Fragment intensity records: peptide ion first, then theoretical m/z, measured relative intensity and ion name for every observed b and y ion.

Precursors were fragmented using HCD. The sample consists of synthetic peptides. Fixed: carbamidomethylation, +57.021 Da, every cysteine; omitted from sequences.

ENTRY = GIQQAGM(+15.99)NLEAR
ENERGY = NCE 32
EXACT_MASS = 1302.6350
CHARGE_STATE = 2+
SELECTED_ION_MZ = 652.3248
Ion m/z, norm. int., Annotation
171.113, 48, b2
175.119, 27, y1
246.156, 72, y2
299.171, 58, b3
375.199, 54, y3
403.695, 3, y7++
427.230, 12, b4
439.213, 9, y8++
488.283, 24, y4
498.267, 15, b5
503.243, 4, y9++
555.289, 2, b6
567.272, 5, y10++
602.326, 46, y5
749.361, 14, y6
806.383, 100, y7
877.420, 93, y8
1005.478, 54, y9
1133.537, 10, y10
END

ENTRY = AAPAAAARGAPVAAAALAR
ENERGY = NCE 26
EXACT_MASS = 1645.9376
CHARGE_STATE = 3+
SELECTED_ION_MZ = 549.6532
Ion m/z, norm. int., Annotation
143.081, 18, b2
240.134, 12, b3
311.171, 6, b4
359.240, 12, y3
382.208, 18, b5
420.259, 24, y9++
430.277, 24, y4
453.246, 6, b6
501.314, 29, y5
502.785, 35, b12++
538.304, 24, b13++
572.352, 29, y6
573.823, 6, b14++
597.857, 12, y13++
633.375, 29, y14++
643.389, 35, y7
668.894, 76, y15++
704.413, 47, y16++
752.939, 100, y17++
808.442, 18, b10
839.510, 18, y9
END

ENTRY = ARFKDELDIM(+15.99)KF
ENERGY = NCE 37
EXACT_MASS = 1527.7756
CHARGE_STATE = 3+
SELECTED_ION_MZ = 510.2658
Ion m/z, norm. int., Annotation
166.086, 46, y1
228.146, 42, b2
252.158, 3, b4++
277.654, 2, y4++
294.181, 57, y2
309.672, 63, b5++
374.193, 32, b6++
375.214, 30, b3
430.735, 25, b7++
441.217, 29, y3
456.231, 3, y7++
488.248, 100, b8++
503.309, 45, b4
544.790, 19, b9++
554.301, 13, y4
618.336, 83, b5
651.326, 4, y10++
669.328, 24, y5
729.376, 7, y11++
747.378, 48, b6
782.412, 6, y6
860.462, 12, b7
911.454, 2, y7
975.489, 64, b8
1088.573, 8, b9
END

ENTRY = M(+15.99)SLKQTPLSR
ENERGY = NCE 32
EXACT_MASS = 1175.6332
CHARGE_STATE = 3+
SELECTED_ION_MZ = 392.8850
Ion m/z, norm. int., Annotation
175.119, 19, y1
235.075, 7, b2
236.648, 23, y4++
262.151, 33, y2
348.159, 6, b3
375.235, 38, y3
415.248, 5, y7++
472.288, 100, y4
476.254, 2, b4
515.306, 1, y9++
573.336, 14, y5
604.312, 3, b5
701.394, 11, y6
705.360, 3, b6
829.489, 2, y7
END

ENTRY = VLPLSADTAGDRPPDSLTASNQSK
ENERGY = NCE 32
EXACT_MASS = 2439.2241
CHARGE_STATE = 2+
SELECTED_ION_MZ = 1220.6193
Ion m/z, norm. int., Annotation
147.113, 2, y1
213.160, 12, b2
234.145, 10, y2
310.213, 10, b3
362.203, 7, y3
423.297, 3, b4
476.246, 12, y4
510.329, 1, b5
563.278, 18, y5
581.366, 2, b6
634.315, 13, y6
696.393, 2, b7
700.860, 3, y13++
735.363, 10, y7
786.884, 2, y15++
797.440, 1, b8
848.447, 2, y8
868.477, 3, b9
872.927, 19, y17++
930.440, 4, y18++
935.479, 23, y9
965.959, 4, y19++
1009.475, 13, y20++
1040.526, 3, b11
1050.506, 2, y10
1066.017, 1, y21++
1104.051, 2, b22++
1114.543, 100, y22++
1147.559, 1, y11
1171.085, 7, y23++
1196.627, 12, b12
1244.612, 13, y12
1400.713, 13, y13
1505.759, 11, b15
1515.740, 2, y14
1572.761, 7, y15
1643.798, 4, y16
1705.875, 3, b17
1806.923, 2, b18
1859.873, 3, y18
1930.910, 2, y19
1964.992, 2, b20
END

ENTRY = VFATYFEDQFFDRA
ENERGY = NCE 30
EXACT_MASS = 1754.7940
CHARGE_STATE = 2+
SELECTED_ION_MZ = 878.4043
Ion m/z, norm. int., Annotation
246.156, 21, y2
247.144, 96, b2
318.181, 28, b3
361.183, 14, y3
419.229, 14, b4
508.251, 16, y4
582.292, 4, b5
655.320, 24, y5
783.378, 39, y6
898.405, 45, y7
1027.448, 56, y8
1174.516, 100, y9
1337.580, 54, y10
1438.627, 37, y11
1509.664, 29, y12
1510.652, 27, b12
END